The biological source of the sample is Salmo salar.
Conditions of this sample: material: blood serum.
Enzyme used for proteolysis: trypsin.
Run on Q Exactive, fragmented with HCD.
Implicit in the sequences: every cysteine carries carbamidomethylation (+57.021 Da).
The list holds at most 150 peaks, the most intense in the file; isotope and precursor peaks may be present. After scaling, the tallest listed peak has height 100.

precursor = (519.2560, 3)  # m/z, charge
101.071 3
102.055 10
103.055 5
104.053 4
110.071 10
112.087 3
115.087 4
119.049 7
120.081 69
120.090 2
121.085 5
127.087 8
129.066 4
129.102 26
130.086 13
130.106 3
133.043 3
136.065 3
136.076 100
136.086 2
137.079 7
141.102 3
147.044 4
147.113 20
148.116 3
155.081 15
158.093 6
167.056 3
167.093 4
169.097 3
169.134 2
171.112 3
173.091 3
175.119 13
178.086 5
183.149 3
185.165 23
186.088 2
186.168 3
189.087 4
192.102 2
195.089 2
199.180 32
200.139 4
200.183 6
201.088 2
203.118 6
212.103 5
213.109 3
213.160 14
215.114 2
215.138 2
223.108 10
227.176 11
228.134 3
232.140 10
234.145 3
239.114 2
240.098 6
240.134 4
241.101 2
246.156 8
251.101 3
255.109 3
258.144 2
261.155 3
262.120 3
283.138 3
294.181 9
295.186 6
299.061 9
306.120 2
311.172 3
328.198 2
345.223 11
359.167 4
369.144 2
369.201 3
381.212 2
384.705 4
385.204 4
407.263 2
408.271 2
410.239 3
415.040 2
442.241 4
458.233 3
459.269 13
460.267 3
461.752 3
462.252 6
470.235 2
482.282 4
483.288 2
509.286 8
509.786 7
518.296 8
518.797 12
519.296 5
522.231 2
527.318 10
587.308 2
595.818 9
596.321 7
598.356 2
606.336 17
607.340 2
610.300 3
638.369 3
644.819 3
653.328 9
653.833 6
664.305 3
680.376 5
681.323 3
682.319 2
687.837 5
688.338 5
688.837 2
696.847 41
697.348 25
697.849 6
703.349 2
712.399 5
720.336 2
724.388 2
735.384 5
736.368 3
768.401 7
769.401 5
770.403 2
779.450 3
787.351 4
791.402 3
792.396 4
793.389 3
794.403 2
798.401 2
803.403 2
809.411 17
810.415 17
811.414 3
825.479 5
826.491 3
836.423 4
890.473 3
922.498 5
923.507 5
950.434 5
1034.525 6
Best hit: YSDRPTTEFNLGR
How sure: confident, 99%
Error: +2.2 ppm; Bond coverage: 11 of 12; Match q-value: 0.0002; Source protein: Collagen alpha-1(XXII) chain isoform X1 (LOC106570233, A0A1S3M3L4); Organism: Salmo salar; Observed mass: 1554.746 Da; Residues the ladder does not order: P5-T6
Ion assignments: 136.08 = imm(Y), 120.08 = imm(F), 696.85 = y12++, 697.35 = y12++ 13C, 606.34 = y5, 459.27 = y4, 175.12 = y1, 345.22 = y3, 223.11 = a2, 102.06 = imm(E), 232.14 = y2, 653.33 = y11++, 595.82 = y10++, 137.08 = imm(Y) 13C, 596.32 = y10++ 13C, 653.83 = y11++ 13C, 697.85 = y12++ 13C2, 158.09 = y1-NH3, 1034.53 = y9, 735.38 = y6, 688.34 = y12-NH3++, 950.43 = b8, 121.09 = imm(F) 13C, 687.84 = y12-H2O++, 359.17 = int. SDR, 442.24 = y4-NH3, 200.14 = int. NL-CO, 836.42 = y7, 171.11 = int. LG, 112.09 = imm(R-NH3), 262.12 = int. FN, 228.13 = int. NL, 251.10 = b2, 644.82 = y11-NH3++, 522.23 = b4, 688.84 = y12-NH3++ 13C, 587.31 = y10-NH3++, 328.20 = y3-NH3, 215.11 = y2-NH3, 470.24 = int. DRPT, 720.34 = b6, 607.34 = y5 13C
Probable second peptide in the scan: VLVENEACGVIGHR, charge 3, m/z 518.27; its peaks: 213.16 = b2, 369.20 = y3, 482.28 = y4, 638.37 = y6, 798.40 = y7